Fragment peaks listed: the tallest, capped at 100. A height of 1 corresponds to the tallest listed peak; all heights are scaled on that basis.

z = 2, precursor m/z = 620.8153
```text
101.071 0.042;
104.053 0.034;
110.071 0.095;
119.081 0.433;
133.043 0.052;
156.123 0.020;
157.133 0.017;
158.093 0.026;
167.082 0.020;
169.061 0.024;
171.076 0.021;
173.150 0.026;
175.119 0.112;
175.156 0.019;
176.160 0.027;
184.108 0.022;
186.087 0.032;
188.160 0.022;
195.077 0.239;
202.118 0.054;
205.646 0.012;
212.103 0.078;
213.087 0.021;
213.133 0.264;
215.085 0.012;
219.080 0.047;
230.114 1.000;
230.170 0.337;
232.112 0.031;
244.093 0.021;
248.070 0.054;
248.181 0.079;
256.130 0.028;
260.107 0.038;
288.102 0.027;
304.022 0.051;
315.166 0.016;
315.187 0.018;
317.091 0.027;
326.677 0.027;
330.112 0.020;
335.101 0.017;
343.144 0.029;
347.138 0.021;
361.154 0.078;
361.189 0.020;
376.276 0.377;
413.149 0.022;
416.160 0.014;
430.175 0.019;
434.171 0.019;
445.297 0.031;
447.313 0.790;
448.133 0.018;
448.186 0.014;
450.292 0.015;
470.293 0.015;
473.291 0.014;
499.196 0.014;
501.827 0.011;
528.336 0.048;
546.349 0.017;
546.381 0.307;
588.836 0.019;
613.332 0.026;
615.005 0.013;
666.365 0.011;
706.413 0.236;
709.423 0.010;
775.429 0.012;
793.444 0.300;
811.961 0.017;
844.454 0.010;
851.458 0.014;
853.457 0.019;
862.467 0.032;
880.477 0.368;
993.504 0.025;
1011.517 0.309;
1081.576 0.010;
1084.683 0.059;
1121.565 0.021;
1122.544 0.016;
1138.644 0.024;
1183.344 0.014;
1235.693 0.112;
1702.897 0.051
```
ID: TQMSSC(cam)VAK(tmt)
How sure: 99%
Lower-ranked matches: n/a
Mods: carbamidomethylation on C6 and a TMT 6/10/11-plex tag on K9; Chemical formula: C47[13C]4H90N13[15N]O17S2; Bonds covered: 7 of 8; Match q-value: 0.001; Observed mass: 1239.616 Da; Order not shown by the fragments: T1-Q2
Fragment matches: b2 (230.114) | y2 (447.313) | y1 (376.276) | y6 (880.477) | intact tag (230.170) | y7 (1011.517) | y3 (546.381) | y5 (793.444) | y4 (706.413) | b2-H2O (212.103) | b3 (361.154) | a2 (202.118) | int(SC(cam)) (248.070) | immonium C(cam) (133.043) | int(MS) (219.080) | immonium Q (101.071) | int(QM) (260.107) | immonium M (104.053) | y6-H2O (862.467) | int(QM-CO) (232.112) | b3-H2O (343.144) | int(SSC(cam)-H2O) (317.091) | y7-H2O (993.504) | int(QMS) (347.138) | b2-NH3 (213.087) | y8-H2O (1121.565) | int(QMSS) (434.171) | b4-H2O (430.175) | int(SSC(cam)) (335.101) | y8-NH3 (1122.544) | b4 (448.186) | y5-H2O (775.429)

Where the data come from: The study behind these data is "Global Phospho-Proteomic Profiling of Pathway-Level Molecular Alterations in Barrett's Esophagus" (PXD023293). Derived from Homo sapiens. Recorded for this sample: material: esophageal biopsy; multiplexed: Barrett's esophagus, paired adjacent normal and non-Barrett's control biopsies. Enzyme: trypsin. What were the spectra measured on? Q Exactive HF-X. Peaks come from MaxQuant's processed lists, in which most multiply charged fragments are given as 1+.